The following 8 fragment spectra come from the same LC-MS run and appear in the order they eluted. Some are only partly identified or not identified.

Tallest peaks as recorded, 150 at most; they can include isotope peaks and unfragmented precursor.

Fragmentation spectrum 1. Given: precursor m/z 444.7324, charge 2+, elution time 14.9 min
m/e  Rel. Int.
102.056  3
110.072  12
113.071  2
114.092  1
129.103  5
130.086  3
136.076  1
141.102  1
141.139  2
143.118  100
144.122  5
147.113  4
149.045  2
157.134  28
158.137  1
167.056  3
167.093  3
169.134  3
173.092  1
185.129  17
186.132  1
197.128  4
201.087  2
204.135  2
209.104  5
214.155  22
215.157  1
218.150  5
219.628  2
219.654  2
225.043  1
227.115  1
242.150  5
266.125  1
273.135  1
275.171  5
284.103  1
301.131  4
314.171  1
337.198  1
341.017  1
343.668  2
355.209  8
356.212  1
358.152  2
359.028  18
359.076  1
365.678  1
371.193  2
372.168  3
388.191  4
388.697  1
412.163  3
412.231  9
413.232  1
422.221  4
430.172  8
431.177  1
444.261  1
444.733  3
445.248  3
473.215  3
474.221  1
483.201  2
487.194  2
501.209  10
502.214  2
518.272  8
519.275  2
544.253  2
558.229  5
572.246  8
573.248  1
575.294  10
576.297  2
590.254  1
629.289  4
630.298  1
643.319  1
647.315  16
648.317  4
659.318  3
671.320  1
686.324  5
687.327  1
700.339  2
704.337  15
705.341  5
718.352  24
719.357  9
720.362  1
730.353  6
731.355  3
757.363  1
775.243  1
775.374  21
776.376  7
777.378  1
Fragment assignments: 147.11 is y1+; 218.15 is y2+; 355.21 is y3+; 518.27 is y4+; 704.34 is y5+; 775.37 is y6+; 388.19 is y6++; 185.13 is b2+; 371.19 is b3+; 671.32 is b5+; 129.10 is y1-H2O+; 130.09 is y1-NH3+; 337.20 is y3-H2O+; 686.32 is y5-H2O+; 343.67 is y5-H2O++; 757.36 is y6-H2O+; 157.13 is a2+; 643.32 is a5+; 444.73 is parent++; 372.17 is int. YHA; 487.19 is int. E[Carbamidomethyl]YH; 558.23 is int. AE[Carbamidomethyl]YH; 110.07 is imm. H; 136.08 is imm. Y; 158.14 is a2+ 13C; 186.13 is b2+ 13C; 356.21 is y3+ 13C; 519.28 is y4+ 13C; 687.33 is y5-H2O+ 13C; 705.34 is y5+ 13C; 776.38 is y6+ 13C; 777.38 is y6+ 13C2
Peptide: LAE[Carbamidomethyl]YHAK
Estimated confidence: uncertain, 50%
Not ruled out: LAEYH[Carbamidomethyl]AK (outside chance, 20%)
The peaks do not settle the modification site.

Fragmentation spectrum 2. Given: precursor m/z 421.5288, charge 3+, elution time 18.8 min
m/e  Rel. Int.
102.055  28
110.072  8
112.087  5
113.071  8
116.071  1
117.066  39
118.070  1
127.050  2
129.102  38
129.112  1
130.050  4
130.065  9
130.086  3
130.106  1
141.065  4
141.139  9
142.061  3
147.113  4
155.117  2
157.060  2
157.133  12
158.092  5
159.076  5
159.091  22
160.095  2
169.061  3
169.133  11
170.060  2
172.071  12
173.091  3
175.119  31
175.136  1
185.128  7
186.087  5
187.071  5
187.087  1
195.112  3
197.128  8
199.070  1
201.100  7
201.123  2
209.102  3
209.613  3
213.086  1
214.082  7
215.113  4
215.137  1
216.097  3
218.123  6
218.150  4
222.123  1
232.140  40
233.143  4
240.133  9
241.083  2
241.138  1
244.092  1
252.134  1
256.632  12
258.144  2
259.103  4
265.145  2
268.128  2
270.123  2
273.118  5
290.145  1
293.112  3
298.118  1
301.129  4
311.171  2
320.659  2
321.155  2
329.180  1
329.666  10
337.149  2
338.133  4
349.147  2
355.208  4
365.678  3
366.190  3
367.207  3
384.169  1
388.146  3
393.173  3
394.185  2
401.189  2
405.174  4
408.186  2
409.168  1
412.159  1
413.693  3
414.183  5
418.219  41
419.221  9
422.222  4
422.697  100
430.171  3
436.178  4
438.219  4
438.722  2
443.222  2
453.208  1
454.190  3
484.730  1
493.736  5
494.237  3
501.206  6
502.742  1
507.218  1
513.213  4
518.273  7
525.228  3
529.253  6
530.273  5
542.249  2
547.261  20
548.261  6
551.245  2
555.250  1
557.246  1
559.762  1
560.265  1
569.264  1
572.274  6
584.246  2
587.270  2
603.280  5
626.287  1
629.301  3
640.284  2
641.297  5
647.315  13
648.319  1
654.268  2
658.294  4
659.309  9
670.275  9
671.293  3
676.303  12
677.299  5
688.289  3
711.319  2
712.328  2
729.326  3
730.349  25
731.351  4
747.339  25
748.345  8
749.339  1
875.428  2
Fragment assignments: 175.12 is y1+; 232.14 is y2+; 418.22 is y3+; 209.61 is y3++; 547.26 is y4+; 676.30 is y5+; 747.34 is y6+; 875.43 is y7+; 438.22 is y7++; 502.74 is y8++; 559.76 is y9++; 259.10 is b2+; 388.15 is b3+; 158.09 is y1-NH3+; 215.11 is y2-NH3+; 401.19 is y3-NH3+; 201.10 is y3-NH3++; 529.25 is y4-H2O+; 658.29 is y5-H2O+; 729.33 is y6-H2O+; 493.74 is y8-H2O++; 551.25 is y9-NH3++; 569.26 is b5-H2O+; 414.18 is b7-H2O++; 507.22 is b8-H2O++; 117.07 is a1+; 216.10 is int. NE-CO; 240.13 is int. EK-H2O; 244.09 is int. NE; 258.14 is int. EK; 311.17 is int. EKA-H2O; 329.18 is int. EKA; 443.22 is int. NEKA; 102.06 is imm. E; 112.09 is imm. R-NH3; 129.11 is imm. R; 159.09 is imm. W; 118.07 is a1+ 13C; 160.10 is imm. W 13C; 233.14 is y2+ 13C; 241.14 is int. EK-H2O 13C; 419.22 is y3+ 13C; 438.72 is y7++ 13C; 494.24 is y8-H2O++ 13C; 548.26 is y4+ 13C; 560.27 is y9++ 13C; 748.35 is y6+ 13C
Peptide: [Carbamidomethyl]-SNEKAEEWGR
Estimated confidence: favoured, 75%
Not ruled out: none

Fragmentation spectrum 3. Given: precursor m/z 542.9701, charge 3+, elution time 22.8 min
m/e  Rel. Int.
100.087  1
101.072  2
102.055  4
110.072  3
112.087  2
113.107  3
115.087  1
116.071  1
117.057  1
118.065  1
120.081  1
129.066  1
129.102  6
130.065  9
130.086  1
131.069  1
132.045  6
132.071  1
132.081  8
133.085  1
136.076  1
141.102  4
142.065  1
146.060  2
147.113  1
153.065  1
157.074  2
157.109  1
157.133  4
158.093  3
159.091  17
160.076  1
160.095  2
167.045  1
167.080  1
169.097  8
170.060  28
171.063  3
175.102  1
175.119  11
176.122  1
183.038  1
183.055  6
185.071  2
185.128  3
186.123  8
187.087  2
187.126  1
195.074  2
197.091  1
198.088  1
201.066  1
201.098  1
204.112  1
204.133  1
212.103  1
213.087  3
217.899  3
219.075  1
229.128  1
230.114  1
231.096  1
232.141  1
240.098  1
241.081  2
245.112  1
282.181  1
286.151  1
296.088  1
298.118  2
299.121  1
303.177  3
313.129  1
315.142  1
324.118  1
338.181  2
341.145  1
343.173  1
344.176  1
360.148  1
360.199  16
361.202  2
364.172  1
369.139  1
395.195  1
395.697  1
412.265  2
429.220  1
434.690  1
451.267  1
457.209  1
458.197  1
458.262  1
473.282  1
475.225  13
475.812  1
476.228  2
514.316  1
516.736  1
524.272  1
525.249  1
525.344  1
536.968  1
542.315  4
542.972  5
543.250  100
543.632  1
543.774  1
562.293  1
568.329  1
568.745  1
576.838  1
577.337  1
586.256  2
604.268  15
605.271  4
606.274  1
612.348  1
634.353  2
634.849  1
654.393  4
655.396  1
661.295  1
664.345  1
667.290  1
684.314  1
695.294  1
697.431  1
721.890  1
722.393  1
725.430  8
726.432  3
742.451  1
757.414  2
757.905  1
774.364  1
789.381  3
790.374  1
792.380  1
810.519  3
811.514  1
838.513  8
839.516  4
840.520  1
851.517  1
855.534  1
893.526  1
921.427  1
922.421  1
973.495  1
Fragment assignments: 175.12 is y1+; 303.18 is y3+; 360.20 is y4+; 789.38 is y7+; 395.20 is y7++; 721.89 is y13++; 757.41 is y14++; 185.13 is b2+; 412.27 is b4+; 654.39 is b6+; 725.43 is b7+; 838.51 is b8+; 634.35 is b11++; 157.11 is y1-H2O+; 158.09 is y1-NH3+; 229.13 is y2-NH3+; 286.15 is y3-NH3+; 343.17 is y4-NH3+; 586.26 is y6-NH3+; 568.33 is b10-H2O++; 157.13 is a2+; 697.43 is a7+; 810.52 is a8+; 536.97 is parent-H2O+++; 542.97 is parent+++; 102.06 is imm. E; 112.09 is imm. R-NH3; 176.12 is y1+ 13C; 361.20 is y4+ 13C; 395.70 is y7++ 13C; 655.40 is b6+ 13C; 722.39 is y13++ 13C; 726.43 is b7+ 13C; 839.52 is b8+ 13C; 840.52 is b8+ 13C2
Peptide: LAARLEALK[Carboxymethyl]ENGGAR
Estimated confidence: favoured, 75%
Not ruled out: none

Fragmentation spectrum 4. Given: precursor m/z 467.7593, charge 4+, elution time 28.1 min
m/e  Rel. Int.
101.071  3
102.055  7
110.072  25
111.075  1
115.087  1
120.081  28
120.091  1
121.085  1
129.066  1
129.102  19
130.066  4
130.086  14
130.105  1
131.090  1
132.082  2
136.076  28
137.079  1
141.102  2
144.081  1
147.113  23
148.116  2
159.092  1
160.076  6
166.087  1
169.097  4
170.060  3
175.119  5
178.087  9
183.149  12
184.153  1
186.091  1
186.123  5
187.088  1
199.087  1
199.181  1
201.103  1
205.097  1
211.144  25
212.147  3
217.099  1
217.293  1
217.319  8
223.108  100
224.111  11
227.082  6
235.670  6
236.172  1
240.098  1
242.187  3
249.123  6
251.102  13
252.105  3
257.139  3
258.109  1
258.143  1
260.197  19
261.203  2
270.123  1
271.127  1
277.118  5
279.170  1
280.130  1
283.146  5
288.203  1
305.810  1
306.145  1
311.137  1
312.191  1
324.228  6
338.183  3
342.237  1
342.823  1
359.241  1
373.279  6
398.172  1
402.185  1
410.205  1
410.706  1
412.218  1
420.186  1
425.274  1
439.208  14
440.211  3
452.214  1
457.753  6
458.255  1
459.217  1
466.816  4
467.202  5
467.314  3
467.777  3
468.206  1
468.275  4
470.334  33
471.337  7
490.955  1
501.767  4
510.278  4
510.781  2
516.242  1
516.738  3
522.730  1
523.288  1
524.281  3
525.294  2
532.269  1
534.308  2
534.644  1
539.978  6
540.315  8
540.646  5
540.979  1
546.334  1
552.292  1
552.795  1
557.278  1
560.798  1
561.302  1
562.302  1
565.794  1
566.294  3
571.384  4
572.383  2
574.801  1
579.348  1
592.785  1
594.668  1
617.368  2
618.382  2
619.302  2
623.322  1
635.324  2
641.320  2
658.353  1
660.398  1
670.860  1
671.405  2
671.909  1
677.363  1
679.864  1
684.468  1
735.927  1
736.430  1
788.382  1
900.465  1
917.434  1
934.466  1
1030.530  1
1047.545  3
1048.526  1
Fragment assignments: 147.11 is y1+; 260.20 is y2+; 373.28 is y3+; 470.33 is y4+; 235.67 is y4++; 571.38 is y5+; 684.47 is y6+; 671.41 is y11++; 735.93 is y12++; 490.96 is y12+++; 539.98 is y13+++; 251.10 is b2+; 398.17 is b3+; 592.79 is b9++; 129.10 is y1-H2O+; 130.09 is y1-NH3+; 242.19 is y2-H2O+; 223.11 is a2+; 183.15 is int. PL-CO; 211.14 is int. PL; 240.10 is int. EQ-H2O; 249.12 is int. FE-CO; 258.11 is int. EQ; 258.14 is int. KE; 277.12 is int. FE; 283.15 is int. YF-CO; 311.14 is int. YF; 312.19 is int. LTP; 324.23 is int. PLI; 425.27 is int. LTPL; 101.07 is imm. Q; 102.06 is imm. E; 120.08 is imm. F; 136.08 is imm. Y; 121.09 is imm. F 13C; 130.11 is y1-H2O+ 13C; 131.09 is y1-NH3+ 13C; 137.08 is imm. Y 13C; 148.12 is y1+ 13C; 184.15 is int. PL-CO 13C; 212.15 is int. PL 13C; 224.11 is a2+ 13C; 236.17 is y4++ 13C; 252.11 is b2+ 13C; 261.20 is y2+ 13C; 471.34 is y4+ 13C; 540.32 is y13+++ 13C; 540.65 is y13+++ 13C2; 540.98 is y13+++ 13C3; 572.38 is y5+ 13C; 671.91 is y11++ 13C; 736.43 is y12++ 13C
Peptide: SYFEK[Carbamidomethyl]SKEQLTPLIK
Estimated confidence: outside chance, 25%
Not ruled out: SYFEKSK[Carbamidomethyl]EQLTPLIK (outside chance, 25%); SYFEKSKE[Carbamidomethyl]QLTPLIK (outside chance, 20%)
The peaks do not settle the modification site.

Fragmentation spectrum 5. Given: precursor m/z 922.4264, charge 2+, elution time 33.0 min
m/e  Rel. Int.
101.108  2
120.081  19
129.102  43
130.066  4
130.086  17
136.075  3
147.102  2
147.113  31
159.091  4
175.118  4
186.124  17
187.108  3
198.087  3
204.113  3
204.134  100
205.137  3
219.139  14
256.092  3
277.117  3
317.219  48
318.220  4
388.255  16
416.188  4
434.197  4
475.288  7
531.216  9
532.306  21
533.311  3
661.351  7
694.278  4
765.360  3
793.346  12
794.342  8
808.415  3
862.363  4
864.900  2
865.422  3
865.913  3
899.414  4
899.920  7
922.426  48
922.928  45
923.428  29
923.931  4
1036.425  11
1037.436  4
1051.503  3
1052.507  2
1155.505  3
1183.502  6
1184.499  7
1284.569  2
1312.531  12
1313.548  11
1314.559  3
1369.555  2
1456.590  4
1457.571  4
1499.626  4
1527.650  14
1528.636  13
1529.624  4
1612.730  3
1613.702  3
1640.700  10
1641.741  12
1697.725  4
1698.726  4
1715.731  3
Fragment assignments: 147.11 is y1+; 204.13 is y2+; 317.22 is y3+; 388.26 is y4+; 475.29 is y5+; 532.31 is y6+; 661.35 is y7+; 808.42 is y8+; 1051.50 is y10+; 864.90 is y16++; 416.19 is b4+; 531.22 is b5+; 694.28 is b6+; 793.35 is b7+; 1036.43 is b9+; 1183.50 is b10+; 1312.53 is b11+; 1369.56 is b12+; 1456.59 is b13+; 1527.65 is b14+; 1640.70 is b15+; 1697.73 is b16+; 129.10 is y1-H2O+; 130.09 is y1-NH3+; 186.12 is y2-H2O+; 187.11 is y2-NH3+; 1155.51 is a10+; 1612.73 is a15+; 922.43 is parent++; 277.12 is int. FE; 101.11 is imm. K; 120.08 is imm. F; 136.08 is imm. Y; 205.14 is y2+ 13C; 318.22 is y3+ 13C; 533.31 is y6+ 13C; 922.93 is parent++ 13C; 923.43 is parent++ 13C2; 923.93 is parent++ 13C3; 1037.44 is b9+ 13C; 1052.51 is y10+ 13C; 1184.50 is b10+ 13C; 1698.73 is b16+ 13C
Peptide: DSGRDYVS[Formyl]QFEGSALGK
Estimated confidence: favoured, 80%
Not ruled out: none

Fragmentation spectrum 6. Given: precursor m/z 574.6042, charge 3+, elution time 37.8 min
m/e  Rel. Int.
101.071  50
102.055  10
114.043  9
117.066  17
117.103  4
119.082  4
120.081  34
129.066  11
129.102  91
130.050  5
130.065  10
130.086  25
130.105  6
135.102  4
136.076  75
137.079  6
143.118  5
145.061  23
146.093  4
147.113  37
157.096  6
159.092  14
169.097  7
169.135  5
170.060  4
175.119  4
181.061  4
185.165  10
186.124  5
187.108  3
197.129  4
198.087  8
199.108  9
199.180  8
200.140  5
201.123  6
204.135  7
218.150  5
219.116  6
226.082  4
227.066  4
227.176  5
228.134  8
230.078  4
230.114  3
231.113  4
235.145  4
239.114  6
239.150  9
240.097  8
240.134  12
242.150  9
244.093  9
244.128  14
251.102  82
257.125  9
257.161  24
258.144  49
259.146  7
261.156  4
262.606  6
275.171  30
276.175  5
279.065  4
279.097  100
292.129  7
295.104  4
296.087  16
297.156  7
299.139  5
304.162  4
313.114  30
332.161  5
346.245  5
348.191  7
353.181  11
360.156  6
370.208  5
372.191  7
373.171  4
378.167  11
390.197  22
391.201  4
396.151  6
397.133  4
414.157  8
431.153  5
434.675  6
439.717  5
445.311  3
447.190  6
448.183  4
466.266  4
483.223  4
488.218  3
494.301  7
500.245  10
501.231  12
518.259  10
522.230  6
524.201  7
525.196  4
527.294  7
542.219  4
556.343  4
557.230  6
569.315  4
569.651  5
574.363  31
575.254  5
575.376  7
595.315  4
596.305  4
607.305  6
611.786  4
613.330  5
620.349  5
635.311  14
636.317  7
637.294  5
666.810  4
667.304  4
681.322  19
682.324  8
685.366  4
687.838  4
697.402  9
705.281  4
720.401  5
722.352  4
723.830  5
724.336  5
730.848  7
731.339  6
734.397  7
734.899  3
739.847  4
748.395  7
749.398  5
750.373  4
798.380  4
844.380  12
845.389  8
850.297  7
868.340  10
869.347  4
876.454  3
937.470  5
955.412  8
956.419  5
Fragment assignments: 147.11 is y1+; 275.17 is y2+; 414.16 is y3+; 542.22 is y4+; 705.28 is y5+; 868.34 is y6+; 434.68 is y6++; 611.79 is y9++; 739.85 is y11++; 145.06 is b2+; 244.13 is b3+; 372.19 is b4+; 500.25 is b5+; 613.33 is b6+; 129.10 is y1-H2O+; 130.09 is y1-NH3+; 257.16 is y2-H2O+; 258.14 is y2-NH3+; 396.15 is y3-H2O+; 397.13 is y3-NH3+; 524.20 is y4-H2O+; 262.61 is y4-H2O++; 666.81 is y10-H2O++; 730.85 is y11-H2O++; 731.34 is y11-NH3++; 483.22 is b5-NH3+; 595.32 is b6-H2O+; 596.31 is b6-NH3+; 117.07 is a2+; 370.21 is int. QQL; 101.07 is imm. Q; 136.08 is imm. Y; 137.08 is imm. Y 13C; 259.15 is y2-NH3+ 13C; 276.18 is y2+ 13C; 869.35 is y6+ 13C
Peptide: SGVQQLIQYYQDQK with an aluminium ion in place of three protons (+23.958 Da) (unlocalised)
Estimated confidence: probable, 90%
Not ruled out: none

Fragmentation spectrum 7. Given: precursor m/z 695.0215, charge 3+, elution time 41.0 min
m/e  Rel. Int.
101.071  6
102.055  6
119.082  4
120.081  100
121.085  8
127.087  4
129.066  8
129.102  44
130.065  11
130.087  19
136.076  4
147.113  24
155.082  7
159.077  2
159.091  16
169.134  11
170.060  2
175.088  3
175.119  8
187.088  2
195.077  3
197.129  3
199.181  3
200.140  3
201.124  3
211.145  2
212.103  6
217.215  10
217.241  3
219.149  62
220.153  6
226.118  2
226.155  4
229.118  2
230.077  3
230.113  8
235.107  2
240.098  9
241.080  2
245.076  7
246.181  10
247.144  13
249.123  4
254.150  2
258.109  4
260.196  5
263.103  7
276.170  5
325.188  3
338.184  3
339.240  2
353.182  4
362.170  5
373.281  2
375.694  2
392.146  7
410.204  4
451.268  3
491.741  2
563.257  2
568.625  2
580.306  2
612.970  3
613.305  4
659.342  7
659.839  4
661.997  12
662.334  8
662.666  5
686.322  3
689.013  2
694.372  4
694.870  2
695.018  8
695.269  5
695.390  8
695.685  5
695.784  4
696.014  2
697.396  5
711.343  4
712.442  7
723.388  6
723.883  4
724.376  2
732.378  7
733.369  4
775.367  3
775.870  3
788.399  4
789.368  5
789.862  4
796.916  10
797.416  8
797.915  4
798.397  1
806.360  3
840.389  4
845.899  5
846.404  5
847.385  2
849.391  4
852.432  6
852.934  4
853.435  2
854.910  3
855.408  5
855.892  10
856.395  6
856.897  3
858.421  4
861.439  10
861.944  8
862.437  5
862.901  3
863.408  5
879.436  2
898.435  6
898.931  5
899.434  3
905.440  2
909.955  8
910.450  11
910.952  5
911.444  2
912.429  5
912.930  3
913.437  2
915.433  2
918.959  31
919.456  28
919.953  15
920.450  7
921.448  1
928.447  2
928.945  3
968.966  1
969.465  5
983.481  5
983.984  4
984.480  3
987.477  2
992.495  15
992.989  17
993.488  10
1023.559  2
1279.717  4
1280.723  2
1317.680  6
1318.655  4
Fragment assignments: 147.11 is y1+; 260.20 is y2+; 373.28 is y3+; 712.44 is y6+; 879.44 is y7+; 1317.68 is y11+; 659.34 is y11++; 723.39 is y12++; 796.92 is y13++; 861.44 is y14++; 918.96 is y15++; 992.50 is y16++; 662.00 is y16+++; 247.14 is b2+; 362.17 is b3+; 686.32 is b11++; 855.89 is b14++; 912.43 is b15++; 968.97 is b16++; 129.10 is y1-H2O+; 130.09 is y1-NH3+; 852.43 is y14-H2O++; 909.96 is y15-H2O++; 910.45 is y15-NH3++; 983.48 is y16-H2O++; 847.39 is b14-NH3++; 219.15 is a2+; 689.01 is parent-H2O+++; 695.02 is parent+++; 201.12 is int. VE-CO; 211.15 is int. PL; 226.12 is int. PQ; 226.16 is int. KP; 229.12 is int. VE; 235.11 is int. FD-CO; 245.08 is int. DE; 263.10 is int. FD; 276.17 is int. FK; 339.24 is int. KPL; 392.15 is int. FDE; 101.07 is imm. Q; 102.06 is imm. E; 120.08 is imm. F; 121.09 is imm. F 13C; 220.15 is a2+ 13C; 659.84 is y11++ 13C; 662.33 is y16+++ 13C; 662.67 is y16+++ 13C2; 797.42 is y13++ 13C; 797.92 is y13++ 13C2; 852.93 is y14-H2O++ 13C; 853.44 is y14-H2O++ 13C2; 856.40 is b14++ 13C; 856.90 is b14++ 13C2; 861.94 is y14++ 13C; 910.95 is y15-NH3++ 13C; 912.93 is b15++ 13C; 913.44 is b15++ 13C2; 919.46 is y15++ 13C; 919.95 is y15++ 13C2; 920.45 is y15++ 13C3; 983.98 is y16-H2O++ 13C; 984.48 is y16-H2O++ 13C2; 992.99 is y16++ 13C; 993.49 is y16++ 13C2
Peptide: VFDEFKPLVEEPQNLIK + a potassium ion in place of a proton (+37.956 Da) (site open)
Estimated confidence: probable, 90%
Not ruled out: none

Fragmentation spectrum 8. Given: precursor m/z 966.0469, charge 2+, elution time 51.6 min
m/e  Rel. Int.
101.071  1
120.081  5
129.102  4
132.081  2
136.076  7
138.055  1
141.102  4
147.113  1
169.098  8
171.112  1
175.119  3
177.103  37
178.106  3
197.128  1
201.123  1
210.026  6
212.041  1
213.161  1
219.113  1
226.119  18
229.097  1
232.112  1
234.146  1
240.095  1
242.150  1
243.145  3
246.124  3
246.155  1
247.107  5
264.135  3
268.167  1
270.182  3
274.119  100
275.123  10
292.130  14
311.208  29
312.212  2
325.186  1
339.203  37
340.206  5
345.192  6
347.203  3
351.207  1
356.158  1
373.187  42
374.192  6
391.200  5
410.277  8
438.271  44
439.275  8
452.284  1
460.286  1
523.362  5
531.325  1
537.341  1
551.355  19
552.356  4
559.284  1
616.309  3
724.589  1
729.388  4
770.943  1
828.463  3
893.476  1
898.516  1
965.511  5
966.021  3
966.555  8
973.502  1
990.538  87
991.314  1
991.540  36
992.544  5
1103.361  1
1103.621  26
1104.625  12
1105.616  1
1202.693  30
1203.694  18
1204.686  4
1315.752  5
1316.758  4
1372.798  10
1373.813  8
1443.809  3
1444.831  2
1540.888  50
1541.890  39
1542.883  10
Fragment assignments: 175.12 is y1+; 246.16 is y2+; 347.20 is y3+; 460.29 is y4+; 531.33 is y5+; 893.48 is y8+; 990.54 is y9+; 1103.62 is y10+; 1202.69 is y11+; 1315.75 is y12+; 1372.80 is y13+; 1443.81 is y14+; 1540.89 is y15+; 770.94 is y15++; 292.13 is b2+; 391.20 is b3+; 559.28 is b5+; 616.31 is b6+; 729.39 is b7+; 828.46 is b8+; 973.50 is y9-NH3+; 274.12 is b2-H2O+; 373.19 is b3-H2O+; 177.10 is a1+; 264.14 is a2+; 141.10 is int. PA-CO; 169.10 is int. PA; 171.11 is int. GI; 197.13 is int. VP; 213.16 is int. IV; 226.12 is int. PAG; 242.15 is int. AGI; 268.17 is int. VPA; 270.18 is int. GIV; 325.19 is int. VPAG; 339.20 is int. PAGI; 438.27 is int. PAGIV; 551.36 is int. PAGIVI; 101.07 is imm. Q; 120.08 is imm. F; 178.11 is a1+ 13C; 275.12 is b2-H2O+ 13C; 340.21 is int. PAGI 13C; 374.19 is b3-H2O+ 13C; 439.28 is int. PAGIV 13C; 552.36 is int. PAGIVI 13C; 991.54 is y9+ 13C; 992.54 is y9+ 13C2; 1104.63 is y10+ 13C; 1203.69 is y11+ 13C; 1316.76 is y12+ 13C; 1373.81 is y13+ 13C; 1541.89 is y15+ 13C; 1542.88 is y15+ 13C2
Peptide: [Carbamidomethyl]-FSVPAGIVIPSFQALTAR
Estimated confidence: uncertain, 40%
Not ruled out: none

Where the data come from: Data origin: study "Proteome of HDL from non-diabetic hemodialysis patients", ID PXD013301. The biological material was derived from Homo sapiens. Recorded for this sample: material: HDL from plasma; clinical group: hemodialysis, non-diabetic. Protein cleavage by trypsin. The peptides were measured on Q Exactive.